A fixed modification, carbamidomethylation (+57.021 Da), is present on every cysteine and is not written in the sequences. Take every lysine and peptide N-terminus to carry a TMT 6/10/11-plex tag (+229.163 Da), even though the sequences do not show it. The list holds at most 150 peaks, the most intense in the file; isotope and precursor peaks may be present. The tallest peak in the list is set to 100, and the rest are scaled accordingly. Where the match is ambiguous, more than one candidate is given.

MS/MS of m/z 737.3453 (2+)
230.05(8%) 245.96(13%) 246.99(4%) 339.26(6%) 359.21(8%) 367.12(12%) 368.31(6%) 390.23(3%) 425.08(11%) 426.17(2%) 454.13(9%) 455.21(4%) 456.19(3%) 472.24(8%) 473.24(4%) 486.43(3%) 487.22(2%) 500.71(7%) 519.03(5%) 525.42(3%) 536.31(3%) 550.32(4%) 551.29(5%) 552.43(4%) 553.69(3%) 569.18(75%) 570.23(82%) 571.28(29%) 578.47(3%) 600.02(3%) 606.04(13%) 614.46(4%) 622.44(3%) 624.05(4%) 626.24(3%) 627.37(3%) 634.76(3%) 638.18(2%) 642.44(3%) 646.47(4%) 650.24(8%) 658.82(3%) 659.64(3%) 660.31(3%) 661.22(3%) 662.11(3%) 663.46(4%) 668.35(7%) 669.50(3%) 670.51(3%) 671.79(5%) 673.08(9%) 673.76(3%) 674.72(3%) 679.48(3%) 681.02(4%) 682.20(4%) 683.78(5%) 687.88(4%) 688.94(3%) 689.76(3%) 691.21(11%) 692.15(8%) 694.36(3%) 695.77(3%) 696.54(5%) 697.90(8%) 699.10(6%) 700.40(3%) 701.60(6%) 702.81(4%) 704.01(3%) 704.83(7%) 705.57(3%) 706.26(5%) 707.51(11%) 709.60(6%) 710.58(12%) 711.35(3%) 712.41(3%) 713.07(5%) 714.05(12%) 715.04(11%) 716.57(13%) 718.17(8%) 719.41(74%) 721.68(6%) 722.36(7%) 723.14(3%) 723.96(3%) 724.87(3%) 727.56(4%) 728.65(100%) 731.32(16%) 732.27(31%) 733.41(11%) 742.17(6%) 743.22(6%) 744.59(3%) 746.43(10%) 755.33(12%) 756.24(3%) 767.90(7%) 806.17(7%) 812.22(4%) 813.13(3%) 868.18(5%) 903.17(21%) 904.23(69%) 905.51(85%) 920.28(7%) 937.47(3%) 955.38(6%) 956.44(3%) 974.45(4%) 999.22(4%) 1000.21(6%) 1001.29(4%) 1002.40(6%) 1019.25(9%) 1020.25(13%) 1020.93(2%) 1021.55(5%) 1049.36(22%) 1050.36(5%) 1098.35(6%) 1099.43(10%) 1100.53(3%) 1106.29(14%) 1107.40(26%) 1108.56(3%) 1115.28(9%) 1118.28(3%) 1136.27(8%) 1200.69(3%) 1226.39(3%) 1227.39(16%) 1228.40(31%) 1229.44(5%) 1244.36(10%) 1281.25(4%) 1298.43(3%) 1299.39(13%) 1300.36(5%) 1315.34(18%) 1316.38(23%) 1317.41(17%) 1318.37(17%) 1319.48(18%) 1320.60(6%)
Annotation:
prec-H2O++	728.65
b4	719.41
b7	1049.36
b6-NH3	903.17
b9	1299.39
b3	606.04
y6	755.33
y3	425.08
a4	691.21
y9	1115.28
y5-H2O	650.24
b1	359.21
b8	1136.27
b5	806.17
b6	920.28
y8	955.38
b9 iso1	1300.36
b7 iso1	1050.36
b2	519.03
y8 iso1	956.44
y6 iso1	756.24
y3 iso1	426.17
Best candidate: ECSLSNESYR - high, 99%
Elemental formula: C57[13C]4H97N16[15N]O23S
Error: -0.5 ppm
Explained intensity: 24%
Protein match: Factor arrest protein 11 (FAR11, P53917)
Taxon: Saccharomyces cerevisiae
Measured neutral mass: 1472.676 Da

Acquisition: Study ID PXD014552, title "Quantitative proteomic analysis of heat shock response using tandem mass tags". Derived from Saccharomyces cerevisiae. Reduction (TCEP), alkylation (iodoacetamide), chloroform-methanol cleanup, trypsin digestion, Sep-Pak desalting, TMT 2-plex labelling, basic-pH C18 fractionation into super-fractions, nano-LC C18 on Orbitrap Fusion/Lumos with CID MS2 ion trap and SPS-HCD MS3 (multinotch). The sample: run type: fraction series; method: TMT 2-plex, multinotch SPS-MS3, Orbitrap Fusion; fraction: fraction 8. Fragment masses are of low resolution, good to about 0.5 m/z.